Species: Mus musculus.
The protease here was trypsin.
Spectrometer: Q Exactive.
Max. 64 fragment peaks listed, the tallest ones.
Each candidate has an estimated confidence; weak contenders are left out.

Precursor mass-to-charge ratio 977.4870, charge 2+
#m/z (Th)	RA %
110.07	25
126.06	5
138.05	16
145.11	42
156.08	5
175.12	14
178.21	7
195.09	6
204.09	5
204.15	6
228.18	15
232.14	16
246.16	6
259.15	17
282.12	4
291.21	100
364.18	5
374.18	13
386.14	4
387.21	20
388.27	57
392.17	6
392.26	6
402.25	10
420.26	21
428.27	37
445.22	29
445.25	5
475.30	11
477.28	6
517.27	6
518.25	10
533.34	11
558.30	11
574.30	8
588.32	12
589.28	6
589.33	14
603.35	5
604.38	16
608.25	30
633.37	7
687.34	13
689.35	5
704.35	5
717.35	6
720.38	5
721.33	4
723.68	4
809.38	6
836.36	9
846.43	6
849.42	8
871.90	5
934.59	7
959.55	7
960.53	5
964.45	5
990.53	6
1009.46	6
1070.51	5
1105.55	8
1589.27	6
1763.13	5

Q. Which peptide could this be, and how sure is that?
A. (+144.10)-NQMAEK(+144.10)DEYEHK(+144.10)
Conf.: 0.99

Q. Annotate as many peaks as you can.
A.
291.21 y1+
428.27 y2+
720.38 y4+
849.42 y5+
964.45 y6+
259.15 b1+
387.21 b2+
518.25 b3+
589.28 b4+
990.53 b6+
1105.55 b7+
517.27 EK(+144.10)D internal
110.07 Imm-H
145.11 tag ion

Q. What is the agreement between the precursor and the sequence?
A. By calculation the m/z is 977.4886, which means an error of -1.7 ppm.